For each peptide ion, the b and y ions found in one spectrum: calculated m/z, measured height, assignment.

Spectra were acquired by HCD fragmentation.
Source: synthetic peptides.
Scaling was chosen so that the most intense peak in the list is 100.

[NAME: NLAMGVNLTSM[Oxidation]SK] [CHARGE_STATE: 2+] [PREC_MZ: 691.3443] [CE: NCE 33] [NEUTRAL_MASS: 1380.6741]
mass/charge, height [%], Ion
228.134, 100, b2+
299.171, 62, b3+
952.477, 42, y9+
1083.517, 34, y10+
1154.554, 30, y11+
796.387, 29, y7+
569.260, 26, y5+
147.113, 20, y1+
468.212, 19, y4+
682.344, 10, y6+
381.180, 8, y3+
234.145, 7, y2+
895.455, 5, y8+
487.233, 4, b5+
586.302, 4, b6+
1001.508, 2, b10+
//

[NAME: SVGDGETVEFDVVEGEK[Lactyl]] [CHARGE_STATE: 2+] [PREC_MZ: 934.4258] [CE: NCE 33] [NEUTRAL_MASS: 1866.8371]
mass/charge, height [%], Ion
1123.515, 100, y9+
994.473, 83, y8+
1323.631, 79, y11+
1222.584, 69, y10+
187.108, 45, b2+
847.404, 37, y7+
1509.696, 25, y13+
1681.744, 21, y15+
646.268, 18, b7+
545.220, 15, b6+
745.336, 12, b8+
1624.722, 10, y14+
359.156, 8, b4+
//

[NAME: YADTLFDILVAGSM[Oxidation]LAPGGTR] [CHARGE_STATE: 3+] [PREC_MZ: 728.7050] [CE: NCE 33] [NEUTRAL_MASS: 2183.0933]
mass/charge, height [%], Ion
487.262, 100, y5+
558.299, 43, y6+
671.383, 30, y7+
962.472, 21, y10+
1033.510, 20, y11+
939.446, 14, b8+
826.362, 14, b7+
244.135, 9, y5++
1052.530, 9, b9+
235.108, 9, b2+
818.419, 8, y8+
1132.578, 8, y12+
390.210, 8, y4+
350.135, 7, b3+
564.266, 7, b5+
905.451, 7, y9+
451.182, 5, b4+
175.119, 5, y1+
1151.598, 4, b10+
711.335, 3, b6+
1245.662, 3, y13+
333.188, 2, y3+
517.258, 1, y11++
279.653, 1, y6++
1222.635, 1, b11+
276.167, 1, y2+
1473.773, 1, y15+
409.713, 1, y8++
1279.657, 1, b12+
453.229, 1, y9++
566.793, 1, y12++
//

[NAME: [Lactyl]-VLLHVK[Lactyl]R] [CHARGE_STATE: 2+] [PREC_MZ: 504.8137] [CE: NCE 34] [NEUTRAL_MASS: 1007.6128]
mass/charge, height [%], Ion
611.362, 100, y4+
306.185, 58, y4++
724.446, 58, y5+
474.303, 46, y3+
285.181, 42, b2+
175.119, 30, y1+
362.727, 23, y5++
837.531, 21, y6+
419.269, 16, y6++
375.235, 15, y2+
172.097, 6, b1+
535.324, 5, b4+
398.265, 3, b3+
//

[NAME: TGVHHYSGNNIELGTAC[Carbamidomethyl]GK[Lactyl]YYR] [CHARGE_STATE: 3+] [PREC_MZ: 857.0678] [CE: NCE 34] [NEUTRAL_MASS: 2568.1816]
mass/charge, height [%], Ion
534.236, 100, b10++
1067.465, 46, b10+
175.119, 39, y1+
758.383, 35, y5+
477.215, 31, b9++
590.778, 25, b11++
1147.520, 21, y9+
953.422, 20, b9+
501.246, 19, y3+
655.300, 18, b12++
532.263, 18, b5+
695.326, 17, b6+
338.182, 13, y2+
258.145, 12, b3+
1309.592, 12, b12+
395.204, 11, b4+
1180.549, 10, b11+
782.358, 10, b7+
701.362, 6, y4+
159.076, 5, b2+
391.683, 4, b7++
839.379, 4, b8+
//

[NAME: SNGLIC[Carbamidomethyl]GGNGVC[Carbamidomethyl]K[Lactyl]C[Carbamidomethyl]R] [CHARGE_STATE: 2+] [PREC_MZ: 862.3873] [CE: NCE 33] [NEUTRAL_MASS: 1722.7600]
mass/charge, height [%], Ion
259.104, 100, b3+
372.188, 48, b4+
965.429, 30, y7+
175.119, 27, y1+
202.082, 26, b2+
1079.472, 19, y9+
485.272, 7, b5+
//